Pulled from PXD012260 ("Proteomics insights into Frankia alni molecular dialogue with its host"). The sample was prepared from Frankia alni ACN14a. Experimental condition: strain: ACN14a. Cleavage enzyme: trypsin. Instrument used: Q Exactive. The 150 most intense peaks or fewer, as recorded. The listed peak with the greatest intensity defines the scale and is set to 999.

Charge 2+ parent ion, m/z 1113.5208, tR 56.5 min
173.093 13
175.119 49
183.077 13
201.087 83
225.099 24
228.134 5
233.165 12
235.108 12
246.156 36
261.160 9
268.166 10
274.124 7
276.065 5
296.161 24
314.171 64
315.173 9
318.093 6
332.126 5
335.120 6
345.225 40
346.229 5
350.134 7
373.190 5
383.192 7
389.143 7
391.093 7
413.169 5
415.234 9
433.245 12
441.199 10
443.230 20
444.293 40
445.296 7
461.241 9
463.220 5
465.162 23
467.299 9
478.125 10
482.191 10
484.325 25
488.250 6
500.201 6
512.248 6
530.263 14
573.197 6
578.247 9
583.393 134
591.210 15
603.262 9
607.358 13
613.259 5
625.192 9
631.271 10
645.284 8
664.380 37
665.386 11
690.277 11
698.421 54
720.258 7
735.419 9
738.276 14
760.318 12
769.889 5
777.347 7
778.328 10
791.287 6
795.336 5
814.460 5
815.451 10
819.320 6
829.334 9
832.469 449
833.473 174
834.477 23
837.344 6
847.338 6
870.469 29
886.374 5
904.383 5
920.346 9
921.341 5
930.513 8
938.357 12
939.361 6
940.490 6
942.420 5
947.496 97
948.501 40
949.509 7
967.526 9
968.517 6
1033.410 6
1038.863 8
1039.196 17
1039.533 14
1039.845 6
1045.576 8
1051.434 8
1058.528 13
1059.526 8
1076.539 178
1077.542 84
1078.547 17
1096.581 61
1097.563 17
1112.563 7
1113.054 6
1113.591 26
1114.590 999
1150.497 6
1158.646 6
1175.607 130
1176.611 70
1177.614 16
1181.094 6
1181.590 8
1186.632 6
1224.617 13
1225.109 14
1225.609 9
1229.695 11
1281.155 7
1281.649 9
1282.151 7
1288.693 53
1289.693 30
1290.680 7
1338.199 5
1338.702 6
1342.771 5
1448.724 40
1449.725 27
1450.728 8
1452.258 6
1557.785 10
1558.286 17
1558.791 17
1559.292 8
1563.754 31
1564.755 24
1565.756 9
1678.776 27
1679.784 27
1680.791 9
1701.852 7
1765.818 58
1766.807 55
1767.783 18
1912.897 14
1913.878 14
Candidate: EALFSDDC(cam)LVEDPAGYVVAR
Reliability: 0.99
Modified residues: carbamidomethylation on C8
Elemental formula: C97H148N24O34S
Calculated mass: 2225.0310 Da
Error: -1.8 ppm
Intensity explained: 55%
Cleavages seen: 18 of 19
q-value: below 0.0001
Observed mass: 2225.027 Da
Order not fixed by the main ion series: E1-A2
Ion assignments: 173.09 a2; 175.12 y1; 183.08 b2-H2O; 201.09 b2; 233.17 int LF-CO; 235.11 int FS; 246.16 y2; 261.16 int LF; 274.12 int C(cam)L; 276.07 int DC(cam); 296.16 b3-H2O; 314.17 b3; 315.17 b3 13C; 318.09 int SDD; 332.13 int FSD-H2O; 345.23 y3; 346.23 y3 13C; 350.13 int FSD; 373.19 int C(cam)LV; 391.09 int DDC(cam); 413.17 int EDPA; 433.25 a4; 441.20 int VEDP; 443.23 b4-H2O; 444.29 y4; 445.30 y4 13C; 461.24 b4; 463.22 int LFSD; 465.16 int FSDD; 478.13 int SDDC(cam); 488.25 int PAGYV; 530.26 b5-H2O; 607.36 y5; 645.28 b6-H2O; 664.38 y6; 665.39 y6 13C; 735.42 y7; 760.32 b7-H2O; 778.33 b7; 832.47 y8; 833.47 y8 13C; 834.48 y8 13C2; 920.35 b8-H2O; 921.34 b8-H2O 13C; 938.36 b8; 939.36 b8 13C; 947.50 y9; 948.50 y9 13C; 949.51 y9 13C2; 1051.43 b9; 1058.53 y10-H2O; 1059.53 y10-H2O 13C; 1076.54 y10; 1077.54 y10 13C; 1078.55 y10 13C2; 1175.61 y11; 1176.61 y11 13C; 1177.61 y11 13C2; 1288.69 y12; 1289.69 y12 13C; 1448.72 y13; 1449.73 y13 13C; 1450.73 y13 13C2; 1563.75 y14; 1564.76 y14 13C; 1565.76 y14 13C2; 1678.78 y15; 1679.78 y15 13C; 1680.79 y15 13C2; 1765.82 y16; 1766.81 y16 13C